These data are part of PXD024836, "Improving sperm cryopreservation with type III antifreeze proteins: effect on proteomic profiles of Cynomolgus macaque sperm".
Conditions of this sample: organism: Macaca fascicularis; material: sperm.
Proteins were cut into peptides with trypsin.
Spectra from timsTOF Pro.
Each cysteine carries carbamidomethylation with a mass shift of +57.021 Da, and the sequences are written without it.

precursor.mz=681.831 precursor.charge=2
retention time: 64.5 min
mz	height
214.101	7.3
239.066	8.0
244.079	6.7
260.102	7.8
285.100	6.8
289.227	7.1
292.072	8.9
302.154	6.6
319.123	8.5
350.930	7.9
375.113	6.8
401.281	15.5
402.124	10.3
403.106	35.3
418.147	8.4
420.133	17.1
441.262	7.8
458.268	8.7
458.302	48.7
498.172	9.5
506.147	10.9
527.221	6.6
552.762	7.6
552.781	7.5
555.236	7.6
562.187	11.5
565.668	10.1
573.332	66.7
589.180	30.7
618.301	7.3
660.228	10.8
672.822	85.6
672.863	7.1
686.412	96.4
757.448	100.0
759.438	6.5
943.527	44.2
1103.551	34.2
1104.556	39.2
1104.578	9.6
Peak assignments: y3 (401.281), y4 (458.302), y5 (573.332), y6 (686.412), y7 (757.448), y8 (943.527), y9 (1103.551), b2 (260.102), b3 (420.133), b3-H2O (402.124), b3-NH3 (403.106), b4-NH3 (589.180), b5-NH3 (660.228), prec-H2O^2 (672.822), MC internal (292.072), CWA internal (418.147), y9 isotope (1104.556)
Best hit: QMCWALDGLLR [99%]
Modifications: only the fixed ones; Formula: C59H95N17O16S2; Matched intensity: 78%; Bond coverage: 7 of 10; Observed mass: 1361.647 Da